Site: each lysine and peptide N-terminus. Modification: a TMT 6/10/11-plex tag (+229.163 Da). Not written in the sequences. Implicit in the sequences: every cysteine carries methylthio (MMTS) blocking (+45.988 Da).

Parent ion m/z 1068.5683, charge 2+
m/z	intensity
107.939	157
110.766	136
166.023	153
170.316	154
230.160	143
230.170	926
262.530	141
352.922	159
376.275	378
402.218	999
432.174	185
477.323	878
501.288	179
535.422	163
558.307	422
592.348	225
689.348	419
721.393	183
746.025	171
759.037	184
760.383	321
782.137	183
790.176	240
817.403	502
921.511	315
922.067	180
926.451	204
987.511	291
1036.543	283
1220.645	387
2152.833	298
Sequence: GDVGMAGVAIDTVEDTK
Estimated confidence: 99%
Modifications: only the fixed ones; Formula: C85[13C]8H156N20[15N]2O32S; Mass error: +1.6 ppm; Explained intensity: 70%; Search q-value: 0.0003; Species: Oryctolagus cuniculus
Explained peaks: cleaved tag 230.170; y1+ 376.275; b2+ 402.218; y2+ 477.323; b3+ 501.288; b4+ 558.307; y3+ 592.348; b5+ 689.348; y4+ 721.393; b6+ 760.383; b7+ 817.403; y6+ 921.511; b9+ 987.511; y7+ 1036.543; y9+ 1220.645

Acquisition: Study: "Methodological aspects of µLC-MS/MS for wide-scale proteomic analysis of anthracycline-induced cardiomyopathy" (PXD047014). Species of origin: Oryctolagus cuniculus. Recorded for this sample: strain: New Zealand White; material: left ventricular myocardium; tmt channels: daunorubicin-treated and saline control, 3 animals each. The protein sample was treated with trypsin for digestion. Note that the data were acquired on Q Exactive with HCD fragmentation.